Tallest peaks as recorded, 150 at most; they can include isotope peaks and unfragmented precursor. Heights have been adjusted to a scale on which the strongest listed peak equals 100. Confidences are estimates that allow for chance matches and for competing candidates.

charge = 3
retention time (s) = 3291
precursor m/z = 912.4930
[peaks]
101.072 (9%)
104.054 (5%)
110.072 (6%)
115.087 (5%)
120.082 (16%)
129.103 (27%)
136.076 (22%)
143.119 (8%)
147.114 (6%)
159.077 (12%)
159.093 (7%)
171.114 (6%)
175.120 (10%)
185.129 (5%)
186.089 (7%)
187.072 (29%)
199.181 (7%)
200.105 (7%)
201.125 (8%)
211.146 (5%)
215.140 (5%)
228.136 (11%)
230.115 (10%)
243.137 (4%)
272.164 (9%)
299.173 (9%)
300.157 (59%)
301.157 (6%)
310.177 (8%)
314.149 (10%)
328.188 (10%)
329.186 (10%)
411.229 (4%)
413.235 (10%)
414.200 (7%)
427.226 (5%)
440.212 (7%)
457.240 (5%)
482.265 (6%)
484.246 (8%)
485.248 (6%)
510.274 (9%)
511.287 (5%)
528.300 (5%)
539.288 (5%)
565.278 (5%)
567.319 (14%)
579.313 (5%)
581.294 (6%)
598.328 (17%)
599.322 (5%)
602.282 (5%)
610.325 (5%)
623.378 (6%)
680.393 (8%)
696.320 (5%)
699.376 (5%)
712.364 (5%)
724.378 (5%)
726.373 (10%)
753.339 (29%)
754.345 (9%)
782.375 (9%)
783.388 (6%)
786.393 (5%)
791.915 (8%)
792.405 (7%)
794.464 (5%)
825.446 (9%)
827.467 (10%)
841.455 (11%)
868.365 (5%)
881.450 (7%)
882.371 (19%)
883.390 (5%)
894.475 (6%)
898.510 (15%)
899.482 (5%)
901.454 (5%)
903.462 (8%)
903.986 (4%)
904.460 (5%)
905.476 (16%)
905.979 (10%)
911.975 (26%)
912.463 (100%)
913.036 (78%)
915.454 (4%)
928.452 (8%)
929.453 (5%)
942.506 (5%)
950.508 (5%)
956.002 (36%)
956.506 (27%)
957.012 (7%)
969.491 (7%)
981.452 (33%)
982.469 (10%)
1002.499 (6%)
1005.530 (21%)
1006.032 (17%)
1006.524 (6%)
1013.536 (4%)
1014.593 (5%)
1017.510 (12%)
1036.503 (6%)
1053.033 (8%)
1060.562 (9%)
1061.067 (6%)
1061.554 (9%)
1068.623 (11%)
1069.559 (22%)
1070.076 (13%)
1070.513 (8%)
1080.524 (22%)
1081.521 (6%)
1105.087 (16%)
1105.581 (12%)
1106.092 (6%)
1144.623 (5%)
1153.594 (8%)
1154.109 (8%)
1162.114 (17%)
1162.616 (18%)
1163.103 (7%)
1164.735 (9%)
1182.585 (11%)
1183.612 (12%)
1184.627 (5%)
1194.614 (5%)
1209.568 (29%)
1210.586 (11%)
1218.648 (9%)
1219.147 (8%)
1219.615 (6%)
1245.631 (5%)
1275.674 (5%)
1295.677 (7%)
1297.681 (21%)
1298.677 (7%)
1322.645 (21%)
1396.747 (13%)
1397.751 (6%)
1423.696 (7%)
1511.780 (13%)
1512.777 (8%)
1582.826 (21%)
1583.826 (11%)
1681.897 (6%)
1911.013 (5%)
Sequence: DALLNAQVTGAVADVNDAVAFIKEYK
P(correct): 0.90
Mods: none | Elemental formula: C122H195N31O40 | Observed mass: 2734.457 Da | Residues whose order the peaks leave open: D1-A2, G10-A11, N16-D17, A18-V19, K23-E24
Annotation:
300.157,b3
956.002,y18^2
187.072,b2
129.103,y1-H2O
956.506,y18^2 M+1
136.076,Y immonium
1069.559,y20^2
1005.530,y19^2
1582.826,y14
1322.645,b14-NH3
1297.681,y11
1162.616,y22^2 M+1
598.328,b6
1162.114,y22^2
1006.032,y19^2 M+1
1105.087,y21^2
905.476,y17^2
120.082,F immonium
898.510,y7
567.319,y4
1396.747,y12
1511.780,y13
159.077,a2
1105.581,y21^2 M+1
1583.826,y14 M+1
1068.623,y9
841.455,y15^2
228.136,internal LN
827.467,y6
413.235,b4
726.373,b7
905.979,y17^2 M+1
329.186,internal QVT
230.115,internal TGA
314.149,internal NAQ
1218.648,y23^2
101.072,Q immonium
299.173,internal LNA
825.446,b8
272.164,a3
1060.562,y20-H2O^2
791.915,y14^2
1512.777,y13 M+1
201.125,internal VT
1219.147,y23^2 M+1
680.393,y5
310.177,y2
1153.594,y22-NH3^2
186.089,internal NA
1298.677,y11 M+1
200.105,internal AQ
957.012,y18^2 M+2
1681.897,y15
581.294,b6-NH3
1061.067,y20-H2O^2 M+1
301.157,b3 M+1
783.388,y14-NH3^2
147.114,y1
1397.751,y12 M+1
1911.013,y18
185.129,internal AL
Likely also present: GLETTLEVVEGMQFDR/2 at m/z 912.46, with b2 171.114, y1 175.120, y4 565.278, y5 696.320, y6 753.339, y8 981.452, y9 1080.524, y10 1209.568, y12 1423.696

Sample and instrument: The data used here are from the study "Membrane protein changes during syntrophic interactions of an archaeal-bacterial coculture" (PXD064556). The study covers Nitratidesulfovibrio vulgaris str. Hildenborough and Methanococcus maripaludis S2. The protease here was trypsin. Note that the data were acquired on Orbitrap Exploris 480 with HCD fragmentation.